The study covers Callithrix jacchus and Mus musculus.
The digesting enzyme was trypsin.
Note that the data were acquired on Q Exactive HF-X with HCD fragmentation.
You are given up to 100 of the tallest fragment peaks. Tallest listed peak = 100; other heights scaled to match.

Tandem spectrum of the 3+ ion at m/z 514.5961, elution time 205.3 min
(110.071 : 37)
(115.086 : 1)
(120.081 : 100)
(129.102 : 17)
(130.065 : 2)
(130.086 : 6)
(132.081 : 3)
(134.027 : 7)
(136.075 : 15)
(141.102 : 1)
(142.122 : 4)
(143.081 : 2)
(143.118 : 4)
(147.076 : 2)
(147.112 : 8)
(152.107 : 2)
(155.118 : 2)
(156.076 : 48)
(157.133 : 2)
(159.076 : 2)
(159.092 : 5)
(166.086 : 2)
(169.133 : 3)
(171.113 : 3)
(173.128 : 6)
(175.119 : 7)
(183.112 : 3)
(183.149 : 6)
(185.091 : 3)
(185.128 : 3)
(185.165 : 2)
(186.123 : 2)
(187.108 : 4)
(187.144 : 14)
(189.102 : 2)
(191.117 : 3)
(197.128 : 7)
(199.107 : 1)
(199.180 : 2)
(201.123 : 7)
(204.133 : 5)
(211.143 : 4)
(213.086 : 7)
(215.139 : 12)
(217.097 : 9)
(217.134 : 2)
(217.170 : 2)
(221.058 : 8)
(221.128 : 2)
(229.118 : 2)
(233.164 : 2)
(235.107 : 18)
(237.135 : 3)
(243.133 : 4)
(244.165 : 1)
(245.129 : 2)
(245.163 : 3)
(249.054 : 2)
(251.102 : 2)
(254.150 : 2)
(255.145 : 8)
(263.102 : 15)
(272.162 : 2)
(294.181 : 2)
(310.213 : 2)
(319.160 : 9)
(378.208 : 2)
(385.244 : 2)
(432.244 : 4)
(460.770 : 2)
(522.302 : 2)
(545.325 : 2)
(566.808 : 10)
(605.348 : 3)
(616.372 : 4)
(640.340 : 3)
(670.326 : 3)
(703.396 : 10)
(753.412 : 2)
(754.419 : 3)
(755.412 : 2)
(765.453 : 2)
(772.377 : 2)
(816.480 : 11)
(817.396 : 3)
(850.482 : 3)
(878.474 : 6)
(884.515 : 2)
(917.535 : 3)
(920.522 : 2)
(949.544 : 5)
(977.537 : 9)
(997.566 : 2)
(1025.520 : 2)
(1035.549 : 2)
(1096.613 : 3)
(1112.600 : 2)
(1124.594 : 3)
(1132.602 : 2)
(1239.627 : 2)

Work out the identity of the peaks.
[(156.08, "y(1)"), (255.15, "y(2)"), (522.30, "y(5)"), (920.52, "y(8)"), (460.77, "y(8)(2+)"), (1035.55, "y(9)"), (1132.60, "y(10)"), (566.81, "y(10)(2+)"), (378.21, "y(10)(3+)"), (640.34, "y(11)(2+)"), (263.10, "b(2)"), (237.14, "y(2)-H2O"), (235.11, "a(2)"), (143.12, "internal AV-CO"), (171.11, "internal AV"), (185.09, "internal PD-CO"), (213.09, "internal PD"), (215.14, "internal EL-CO"), (217.13, "internal FP-CO"), (243.13, "internal EL"), (245.13, "internal FP"), (110.07, "imm. H"), (120.08, "imm. F")]

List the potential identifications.
- FDFPDELRPAVVH, 99%